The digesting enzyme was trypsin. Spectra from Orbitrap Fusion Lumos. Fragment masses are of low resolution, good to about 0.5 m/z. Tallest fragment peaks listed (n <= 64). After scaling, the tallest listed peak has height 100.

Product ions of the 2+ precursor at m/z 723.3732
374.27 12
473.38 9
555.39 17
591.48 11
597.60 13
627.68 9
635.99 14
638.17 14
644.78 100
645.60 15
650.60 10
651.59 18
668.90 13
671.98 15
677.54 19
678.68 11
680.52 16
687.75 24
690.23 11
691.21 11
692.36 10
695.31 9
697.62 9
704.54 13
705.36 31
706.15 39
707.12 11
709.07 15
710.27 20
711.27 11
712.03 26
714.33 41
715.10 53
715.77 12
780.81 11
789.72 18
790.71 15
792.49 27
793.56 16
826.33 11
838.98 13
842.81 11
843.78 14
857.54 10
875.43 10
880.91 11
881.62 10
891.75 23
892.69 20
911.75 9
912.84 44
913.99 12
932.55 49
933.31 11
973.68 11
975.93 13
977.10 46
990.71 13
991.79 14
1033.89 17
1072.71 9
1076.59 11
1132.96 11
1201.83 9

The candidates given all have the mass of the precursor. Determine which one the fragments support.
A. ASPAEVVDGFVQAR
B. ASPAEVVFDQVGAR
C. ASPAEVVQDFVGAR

Choice A (ASPAEVVDGFVQAR). Matches among the b and y ions: 12 for A, 7 for B and 6 for C.

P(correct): 0.99
Peak labels:
- y3, 374.27
- y4, 473.38
- b6, 555.39
- y12++, 644.78
- y6, 677.54
- prec-H2O++, 714.33
- y7, 792.49
- y7 isotope, 793.56
- b9, 826.33
- y8, 891.75
- b10 or y9-NH3, 973.68
- y9, 990.71
- b11, 1072.71